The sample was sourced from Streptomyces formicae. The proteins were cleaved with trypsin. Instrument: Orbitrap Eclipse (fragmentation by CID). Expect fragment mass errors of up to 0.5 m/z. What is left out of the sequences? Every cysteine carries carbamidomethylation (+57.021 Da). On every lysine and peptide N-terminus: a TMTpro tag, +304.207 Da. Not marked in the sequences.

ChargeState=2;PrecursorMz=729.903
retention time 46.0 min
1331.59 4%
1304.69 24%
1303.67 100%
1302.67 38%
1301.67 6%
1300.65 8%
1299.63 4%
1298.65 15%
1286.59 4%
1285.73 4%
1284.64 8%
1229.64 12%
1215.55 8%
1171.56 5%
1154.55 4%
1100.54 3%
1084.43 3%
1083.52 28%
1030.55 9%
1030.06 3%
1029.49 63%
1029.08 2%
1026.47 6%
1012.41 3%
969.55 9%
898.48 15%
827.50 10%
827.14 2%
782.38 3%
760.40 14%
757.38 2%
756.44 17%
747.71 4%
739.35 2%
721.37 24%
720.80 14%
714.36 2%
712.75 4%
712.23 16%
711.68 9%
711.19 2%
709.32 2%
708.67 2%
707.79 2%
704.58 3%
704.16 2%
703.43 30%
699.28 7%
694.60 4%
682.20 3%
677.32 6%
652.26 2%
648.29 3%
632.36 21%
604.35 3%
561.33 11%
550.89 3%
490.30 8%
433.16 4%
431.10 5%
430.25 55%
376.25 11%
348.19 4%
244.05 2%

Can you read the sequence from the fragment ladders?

With a charge of 2+, the precursor at m/z 729.903 amounts to 1457.791 Da as a neutral molecule.

Beginning at water plus a proton (19.018), read the y ions from the C-terminus:
y(n) 430.25: +411.23 = an unread stretch
y(n) 699.28: +269.03 = a gap that fits L/I + R (order open)
y(n) 756.44: +57.16 = G
y(n) 827.50: +71.06 = A
y(n) 898.48: +70.98 = A
y(n) 969.55: +71.07 = A
y(n) 1083.52: +113.97 = N
Difference between MH+ and the last y ion: 375.28 = A with the terminal +304.21

b ladder from the N-terminus, baseline proton = 1.007:
b1 376.25: +375.24 = A with the terminal +304.21
b2 490.30: +114.05 = N
b3 561.33: +71.03 = A
b4 632.36: +71.03 = A
b5 703.43: +71.07 = A
b6 760.40: +56.97 = G
b(n) 1029.49: +269.09 = a gap that fits L/I + R (order open)
b(n) 1100.54: +71.05 = A
b(n) 1171.56: +71.02 = A
b(n) 1284.64: +113.08 = L/I
Delta mass, final b ion to full peptide (MH+ minus water): 156.15 = R

So far the sequence reads ANAAAG[269.09 Da]AALR, with masses in place of the unread parts. I and L are not distinguished.

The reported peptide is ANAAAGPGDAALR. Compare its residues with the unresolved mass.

269.09 Da is PGD, whose residues add up to 269.101.
The peptide's calculated mass is 1457.791 Da.

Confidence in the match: firm
Identified fragments:
m/z 1029.49: b9
m/z 430.25: y4
m/z 703.43: b5
m/z 1083.52: y12
m/z 632.36: b4
m/z 756.44: y8
m/z 898.48: y10
m/z 760.40: b6
m/z 720.80: precursor-H2O^2
m/z 376.25: b1
m/z 561.33: b3
m/z 827.50: y9
m/z 969.55: y11
m/z 1284.64: b12
m/z 490.30: b2
m/z 699.28: y7
m/z 1171.56: b11
m/z 431.10: y4 iso1
m/z 348.19: a1
m/z 1285.73: b12 iso1
m/z 1154.55: b11-NH3
m/z 1100.54: b10
m/z 1084.43: y12 iso1
m/z 604.35: a4
m/z 1012.41: b9-NH3
m/z 757.38: y8 iso1
m/z 739.35: y8-NH3